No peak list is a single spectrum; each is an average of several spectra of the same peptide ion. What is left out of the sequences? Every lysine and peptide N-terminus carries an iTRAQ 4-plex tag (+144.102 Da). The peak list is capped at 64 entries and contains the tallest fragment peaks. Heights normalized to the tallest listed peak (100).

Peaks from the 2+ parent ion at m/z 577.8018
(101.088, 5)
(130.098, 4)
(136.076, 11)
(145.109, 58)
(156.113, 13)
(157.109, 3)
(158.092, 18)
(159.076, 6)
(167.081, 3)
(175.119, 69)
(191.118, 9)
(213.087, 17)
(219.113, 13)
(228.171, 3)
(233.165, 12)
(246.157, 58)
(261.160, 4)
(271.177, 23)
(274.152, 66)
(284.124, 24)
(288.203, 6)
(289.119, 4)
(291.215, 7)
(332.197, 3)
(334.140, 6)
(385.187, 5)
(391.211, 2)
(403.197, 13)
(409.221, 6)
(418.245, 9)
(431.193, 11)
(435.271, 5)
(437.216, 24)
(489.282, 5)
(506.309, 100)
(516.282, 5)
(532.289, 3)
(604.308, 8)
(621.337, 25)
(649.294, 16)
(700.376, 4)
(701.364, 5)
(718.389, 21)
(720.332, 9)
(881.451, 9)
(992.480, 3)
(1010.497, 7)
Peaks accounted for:
175.12  y1
288.20  y2
435.27  y3
506.31  y4
621.34  y5
718.39  y6
881.45  y7
274.15  b1
437.22  b2
649.29  b4
720.33  b5
157.11  y1-H2O
158.09  y1-NH3
271.18  y2-NH3
418.25  y3-NH3
489.28  y4-NH3
604.31  y5-NH3
701.36  y6-NH3
246.16  a1
409.22  a2
191.12  int(AF-CO)
213.09  int(PN(deam))
219.11  int(AF)
233.17  int(FI-CO)
261.16  int(FI)
284.12  int(PN(deam)A)
332.20  int(AFI)
334.14  int(N(deam)AF)
431.19  int(PN(deam)AF)
136.08  Imm-Y
145.11  cleaved tag
Suggested sequence: EYPN(deam)AFIR
Certainty: 99%
Mods: deamidation on N4; Matched intensity: 88%; Backbone bonds with an ion: 7 of 7; Residues the ladder does not order: none

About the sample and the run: The sample was prepared from Arabidopsis thaliana. Peptide fragmentation: HCD.